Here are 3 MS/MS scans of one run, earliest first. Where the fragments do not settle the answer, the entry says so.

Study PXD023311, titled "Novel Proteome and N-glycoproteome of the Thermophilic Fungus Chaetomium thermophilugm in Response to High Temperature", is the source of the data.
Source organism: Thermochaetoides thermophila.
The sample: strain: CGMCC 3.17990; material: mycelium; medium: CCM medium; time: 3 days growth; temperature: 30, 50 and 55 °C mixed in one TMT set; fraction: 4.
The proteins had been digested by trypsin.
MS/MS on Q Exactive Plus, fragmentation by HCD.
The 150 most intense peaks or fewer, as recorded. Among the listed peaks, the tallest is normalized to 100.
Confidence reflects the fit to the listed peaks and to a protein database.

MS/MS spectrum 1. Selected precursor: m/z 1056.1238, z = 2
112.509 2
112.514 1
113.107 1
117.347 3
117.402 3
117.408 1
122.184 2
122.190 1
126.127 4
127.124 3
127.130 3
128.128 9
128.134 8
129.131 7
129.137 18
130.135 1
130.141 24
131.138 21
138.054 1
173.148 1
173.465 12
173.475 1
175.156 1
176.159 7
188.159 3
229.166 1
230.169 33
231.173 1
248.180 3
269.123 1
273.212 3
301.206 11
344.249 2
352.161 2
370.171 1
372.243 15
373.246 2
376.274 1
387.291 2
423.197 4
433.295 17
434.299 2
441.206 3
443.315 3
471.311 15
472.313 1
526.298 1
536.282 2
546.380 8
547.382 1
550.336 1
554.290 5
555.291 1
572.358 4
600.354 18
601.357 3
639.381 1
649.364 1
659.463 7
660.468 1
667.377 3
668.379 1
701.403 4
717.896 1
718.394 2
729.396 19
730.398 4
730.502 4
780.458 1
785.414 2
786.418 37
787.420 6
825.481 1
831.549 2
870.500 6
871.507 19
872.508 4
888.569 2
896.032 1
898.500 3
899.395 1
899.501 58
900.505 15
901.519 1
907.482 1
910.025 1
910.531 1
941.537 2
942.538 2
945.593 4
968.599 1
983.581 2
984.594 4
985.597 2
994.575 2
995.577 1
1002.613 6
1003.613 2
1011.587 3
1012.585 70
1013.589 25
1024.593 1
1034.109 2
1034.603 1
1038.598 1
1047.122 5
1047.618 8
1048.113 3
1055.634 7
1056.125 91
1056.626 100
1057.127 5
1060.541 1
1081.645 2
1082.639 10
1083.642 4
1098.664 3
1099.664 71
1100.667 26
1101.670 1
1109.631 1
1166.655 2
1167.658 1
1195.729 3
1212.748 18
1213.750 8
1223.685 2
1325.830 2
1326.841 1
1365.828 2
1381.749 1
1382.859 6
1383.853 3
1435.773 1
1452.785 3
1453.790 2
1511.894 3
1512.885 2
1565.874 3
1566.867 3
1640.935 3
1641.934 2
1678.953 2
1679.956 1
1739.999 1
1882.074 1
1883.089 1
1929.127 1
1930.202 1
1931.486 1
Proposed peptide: none found

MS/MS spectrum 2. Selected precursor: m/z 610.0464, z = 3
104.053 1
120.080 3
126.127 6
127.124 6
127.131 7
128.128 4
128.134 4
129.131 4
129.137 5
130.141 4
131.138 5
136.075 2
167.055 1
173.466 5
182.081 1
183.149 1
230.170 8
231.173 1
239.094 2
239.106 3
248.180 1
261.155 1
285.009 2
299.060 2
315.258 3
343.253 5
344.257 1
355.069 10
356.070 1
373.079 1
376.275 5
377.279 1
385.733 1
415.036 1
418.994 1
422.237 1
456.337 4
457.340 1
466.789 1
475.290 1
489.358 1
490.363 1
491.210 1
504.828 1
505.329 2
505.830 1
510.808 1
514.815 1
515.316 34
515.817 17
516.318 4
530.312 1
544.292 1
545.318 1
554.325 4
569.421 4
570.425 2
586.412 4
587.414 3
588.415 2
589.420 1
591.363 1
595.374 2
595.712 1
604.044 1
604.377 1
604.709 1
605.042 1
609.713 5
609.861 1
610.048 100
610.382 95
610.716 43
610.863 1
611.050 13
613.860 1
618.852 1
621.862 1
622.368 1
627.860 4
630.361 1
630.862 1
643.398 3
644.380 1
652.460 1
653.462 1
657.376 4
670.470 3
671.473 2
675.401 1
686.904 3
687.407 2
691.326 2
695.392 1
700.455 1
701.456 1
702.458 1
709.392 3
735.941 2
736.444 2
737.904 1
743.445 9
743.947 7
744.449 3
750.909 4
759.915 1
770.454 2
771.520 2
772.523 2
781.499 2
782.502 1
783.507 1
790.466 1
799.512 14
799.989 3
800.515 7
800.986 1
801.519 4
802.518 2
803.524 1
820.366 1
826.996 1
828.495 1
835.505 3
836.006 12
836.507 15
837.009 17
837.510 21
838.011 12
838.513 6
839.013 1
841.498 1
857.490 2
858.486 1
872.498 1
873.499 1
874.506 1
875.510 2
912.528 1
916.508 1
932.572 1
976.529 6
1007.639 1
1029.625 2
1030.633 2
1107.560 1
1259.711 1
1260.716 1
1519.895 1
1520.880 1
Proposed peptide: no confident match

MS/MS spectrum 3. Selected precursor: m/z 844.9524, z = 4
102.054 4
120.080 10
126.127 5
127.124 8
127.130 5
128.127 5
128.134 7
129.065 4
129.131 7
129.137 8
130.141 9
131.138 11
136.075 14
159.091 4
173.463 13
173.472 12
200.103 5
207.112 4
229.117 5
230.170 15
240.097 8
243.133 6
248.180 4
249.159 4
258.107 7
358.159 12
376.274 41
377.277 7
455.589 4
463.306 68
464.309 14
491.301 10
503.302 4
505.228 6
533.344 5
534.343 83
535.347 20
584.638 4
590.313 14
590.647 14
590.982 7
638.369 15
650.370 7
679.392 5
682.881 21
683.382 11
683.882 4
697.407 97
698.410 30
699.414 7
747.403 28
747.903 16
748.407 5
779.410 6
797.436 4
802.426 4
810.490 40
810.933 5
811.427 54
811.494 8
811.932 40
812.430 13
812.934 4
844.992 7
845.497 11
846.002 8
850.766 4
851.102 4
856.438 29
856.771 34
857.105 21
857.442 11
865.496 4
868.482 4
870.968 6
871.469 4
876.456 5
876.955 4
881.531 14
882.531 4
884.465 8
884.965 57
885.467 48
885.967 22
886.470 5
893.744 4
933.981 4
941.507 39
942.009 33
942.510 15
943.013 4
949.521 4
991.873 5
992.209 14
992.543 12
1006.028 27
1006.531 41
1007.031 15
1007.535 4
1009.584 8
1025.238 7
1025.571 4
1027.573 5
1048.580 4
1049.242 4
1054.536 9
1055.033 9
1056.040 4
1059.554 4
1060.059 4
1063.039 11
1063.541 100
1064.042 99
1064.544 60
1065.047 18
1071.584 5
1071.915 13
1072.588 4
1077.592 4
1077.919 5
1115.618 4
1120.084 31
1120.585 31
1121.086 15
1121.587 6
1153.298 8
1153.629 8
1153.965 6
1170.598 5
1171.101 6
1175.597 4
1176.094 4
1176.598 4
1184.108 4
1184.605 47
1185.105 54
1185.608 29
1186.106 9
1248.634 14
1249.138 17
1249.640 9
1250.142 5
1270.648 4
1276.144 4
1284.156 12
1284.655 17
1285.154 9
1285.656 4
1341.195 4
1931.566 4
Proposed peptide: (tmt)-ATTFEGNK(tmt)E(cam)QFLEDLEQALYASK(tmt)
Match confidence: 30%
Competing matches: (tmt)-ATTFE(cam)GNK(tmt)EQFLEDLEQALYASK(tmt) (25%)
The doubt is over which residue is modified.
Explained peaks (first sequence): 376.27 (y1+), 463.31 (y2+), 534.34 (y3+), 697.41 (y4+), 810.49 (y5+), 881.53 (y6+), 1009.58 (y7+), 503.30 (b3+), 650.37 (b4+), 779.41 (b5+), 747.40 (b9++), 811.43 (b10++), 884.97 (b11++), 941.51 (b12++), 1006.03 (b13++), 1063.54 (b14++), 1120.08 (b15++), 1184.61 (b16++), 1248.63 (b17++), 1284.16 (b18++), 679.39 (y4-H2O+), 933.98 (y14-NH3++), 802.43 (b10-H2O++), 876.46 (b11-NH3++), 1054.54 (b14-H2O++), 1175.60 (b16-H2O++), 200.10 (QA internal), 229.12 (DL internal), 240.10 (EQ-H2O internal), 243.13 (LE internal), 258.11 (EQ internal), 358.16 (LED internal), 505.23 (FLED internal), 102.05 (immonium E), 120.08 (immonium F), 136.08 (immonium Y), 230.17 (intact tag), 126.13 (tag reporter), 127.12 (tag reporter), 127.13 (tag reporter), 128.13 (tag reporter), 128.13 (tag reporter), 129.13 (tag reporter), 129.14 (tag reporter), 130.14 (tag reporter), 131.14 (tag reporter), 377.28 (y1+ 13C), 464.31 (y2+ 13C), 535.35 (y3+ 13C), 698.41 (y4+ 13C), 699.41 (y4+ 13C2), 747.90 (b9++ 13C), 748.41 (b9++ 13C2), 811.49 (y5+ 13C), 811.93 (b10++ 13C), 812.43 (b10++ 13C2), 812.93 (b10++ 13C3), 876.96 (b11-NH3++ 13C), 882.53 (y6+ 13C), 885.47 (b11++ 13C), 885.97 (b11++ 13C2), 886.47 (b11++ 13C3), 942.01 (b12++ 13C), 942.51 (b12++ 13C2), 943.01 (b12++ 13C3), 1006.53 (b13++ 13C), 1007.03 (b13++ 13C2), 1007.54 (b13++ 13C3), 1055.03 (b14-H2O++ 13C), 1064.04 (b14++ 13C), 1064.54 (b14++ 13C2), 1065.05 (b14++ 13C3), 1120.59 (b15++ 13C), 1121.09 (b15++ 13C2), 1121.59 (b15++ 13C3), 1176.09 (b16-H2O++ 13C), 1176.60 (b16-H2O++ 13C2), 1185.11 (b16++ 13C), 1185.61 (b16++ 13C2), 1186.11 (b16++ 13C3), 1249.14 (b17++ 13C), 1249.64 (b17++ 13C2), 1250.14 (b17++ 13C3), 1284.66 (b18++ 13C), 1285.15 (b18++ 13C2), 1285.66 (b18++ 13C3)